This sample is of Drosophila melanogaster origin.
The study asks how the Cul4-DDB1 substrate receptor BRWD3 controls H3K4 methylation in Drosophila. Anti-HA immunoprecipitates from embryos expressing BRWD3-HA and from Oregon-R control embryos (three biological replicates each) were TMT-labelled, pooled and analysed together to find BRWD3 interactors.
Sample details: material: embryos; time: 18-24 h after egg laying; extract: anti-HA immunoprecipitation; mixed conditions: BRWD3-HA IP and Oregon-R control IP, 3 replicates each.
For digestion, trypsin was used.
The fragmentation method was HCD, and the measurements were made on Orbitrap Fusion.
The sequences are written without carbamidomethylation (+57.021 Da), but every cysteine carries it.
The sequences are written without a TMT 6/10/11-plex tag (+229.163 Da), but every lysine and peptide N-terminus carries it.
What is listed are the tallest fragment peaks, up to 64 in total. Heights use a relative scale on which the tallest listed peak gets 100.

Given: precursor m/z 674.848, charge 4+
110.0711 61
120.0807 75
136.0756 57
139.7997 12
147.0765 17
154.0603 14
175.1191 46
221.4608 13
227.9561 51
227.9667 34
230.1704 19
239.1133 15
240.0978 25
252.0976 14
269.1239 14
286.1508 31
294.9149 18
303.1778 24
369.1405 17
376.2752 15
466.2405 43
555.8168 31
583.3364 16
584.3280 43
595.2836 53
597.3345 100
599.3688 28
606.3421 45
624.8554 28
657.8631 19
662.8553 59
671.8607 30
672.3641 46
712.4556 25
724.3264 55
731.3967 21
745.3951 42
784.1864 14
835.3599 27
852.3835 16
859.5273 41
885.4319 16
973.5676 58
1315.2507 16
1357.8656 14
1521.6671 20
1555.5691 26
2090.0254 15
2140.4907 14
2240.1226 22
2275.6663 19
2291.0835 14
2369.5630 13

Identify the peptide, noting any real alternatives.
LQQLFNHTMFILEQEEYQR, very high

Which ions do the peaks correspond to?
m/z 175.1191: y1
m/z 303.1778: y2
m/z 466.2405: y3
m/z 595.2836: y4
m/z 724.3264: y5
m/z 852.3835: y6
m/z 599.3688: b3
m/z 712.4556: b4
m/z 859.5273: b5
m/z 973.5676: b6
m/z 555.8168: b7^2
m/z 606.3421: b8^2
m/z 671.8607: b9^2
m/z 745.3951: b10^2
m/z 286.1508: y2-17
m/z 835.3599: y6-17
m/z 597.3345: b8-18^2
m/z 662.8553: b9-18^2
m/z 239.1133: internal HT
m/z 110.0711: imm H
m/z 120.0807: imm F
m/z 136.0756: imm Y
m/z 230.1704: cleaved tag
m/z 672.3641: b9^2 isotope

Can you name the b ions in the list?
b3, b4, b5, b6, b7, b8, b9 and b10.

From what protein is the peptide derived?
Myosin heavy chain, non-muscle (zip, Q99323), residues 575 to 593; number of other genes with the same peptide: 2.

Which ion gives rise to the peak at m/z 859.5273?
m/z: 859.5273 | Ion: b5 | Description: the first 5 residues (LQQLF), charge 1+